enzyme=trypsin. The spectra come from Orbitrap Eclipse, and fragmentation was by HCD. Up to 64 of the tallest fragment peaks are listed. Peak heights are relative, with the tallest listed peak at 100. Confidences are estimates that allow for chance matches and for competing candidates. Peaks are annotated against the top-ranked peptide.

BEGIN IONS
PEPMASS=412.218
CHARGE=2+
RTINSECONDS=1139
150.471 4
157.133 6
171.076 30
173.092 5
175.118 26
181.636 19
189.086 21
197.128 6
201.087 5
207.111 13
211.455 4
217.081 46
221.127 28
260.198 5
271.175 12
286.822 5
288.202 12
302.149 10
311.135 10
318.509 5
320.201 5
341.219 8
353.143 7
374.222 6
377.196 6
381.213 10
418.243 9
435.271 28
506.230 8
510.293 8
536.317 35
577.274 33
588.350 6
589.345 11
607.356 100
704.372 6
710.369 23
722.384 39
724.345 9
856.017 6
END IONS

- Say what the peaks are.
  175.118: y1
288.202: y2
435.271: y3
536.317: y4
607.356: y5
722.384: y6
217.081: b2
271.175: y2-NH3
418.243: y3-NH3
589.345: y5-H2O
704.372: y6-H2O
189.086: a2
173.092: AT internal

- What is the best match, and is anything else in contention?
  TDATFIR
How sure: very high
Other possibilities: none

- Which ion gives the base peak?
  The annotation at m/z 607.356 is y5, which stands for the last 5 residues (ATFIR), charge 1+.

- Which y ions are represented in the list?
  y1, y2, y3, y4, y5 and y6.

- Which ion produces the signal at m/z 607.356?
  Peak at m/z 607.356, assigned y5: the last 5 residues (ATFIR), charge 1+.